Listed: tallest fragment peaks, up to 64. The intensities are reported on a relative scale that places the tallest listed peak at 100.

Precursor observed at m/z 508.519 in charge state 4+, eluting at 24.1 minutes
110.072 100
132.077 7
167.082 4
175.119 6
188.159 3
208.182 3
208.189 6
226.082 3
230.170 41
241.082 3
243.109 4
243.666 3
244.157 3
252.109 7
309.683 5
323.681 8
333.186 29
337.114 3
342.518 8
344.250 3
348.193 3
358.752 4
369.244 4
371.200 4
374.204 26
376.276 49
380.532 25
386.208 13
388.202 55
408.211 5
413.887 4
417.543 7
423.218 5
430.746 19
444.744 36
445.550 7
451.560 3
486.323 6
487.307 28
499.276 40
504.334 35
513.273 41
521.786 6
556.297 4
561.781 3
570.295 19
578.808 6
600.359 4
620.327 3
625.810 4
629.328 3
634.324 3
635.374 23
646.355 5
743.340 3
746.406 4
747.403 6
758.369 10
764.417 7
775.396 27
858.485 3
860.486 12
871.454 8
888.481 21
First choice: (tmt)-RMEELHNQEMQK(tmt) [secure]
Modified residues: a TMT 6/10/11-plex tag on the N-terminus and a TMT 6/10/11-plex tag on K12 | Molecular formula: C79[13C]8H145N23[15N]2O26S2 | Share of listed intensity explained: 72% | Backbone bonds with an ion: 9 of 11 | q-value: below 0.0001 | Residues the ladder does not order: R1-E3
Fragment matches:
- Imm-H, 110.072
- whole tag, 230.170
- int(NQ), 243.109
- y2-NH3++, 244.157
- int(HN), 252.109
- b3++, 323.681
- b6+++, 342.518
- y1+, 376.276
- b7+++, 380.532
- b4++, 388.202
- b8+++, 423.218
- b5++, 444.744
- y2-H2O+, 486.323
- y2-NH3+, 487.307
- y2+, 504.334
- b6++, 513.273
- b7-NH3++, 561.781
- b7++, 570.295
- y8-NH3++, 620.327
- b8-NH3++, 625.810
- b3-NH3+, 629.328
- b8++, 634.324
- y3+, 635.374
- b3+, 646.355
- y4-H2O+, 746.406
- a4+, 747.403
- b4-NH3+, 758.369
- y4+, 764.417
- b4+, 775.396
- a5+, 860.486
- b5-NH3+, 871.454
- b5+, 888.481

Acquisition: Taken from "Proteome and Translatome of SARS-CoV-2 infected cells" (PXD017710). Derived from Homo sapiens. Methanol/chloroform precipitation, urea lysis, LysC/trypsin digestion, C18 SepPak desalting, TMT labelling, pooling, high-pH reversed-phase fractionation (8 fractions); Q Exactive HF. Experimental condition: run type: fraction series; material: cells; fraction: 3. Digested with trypsin. Fragmentation by HCD; spectra measured on Q Exactive HF.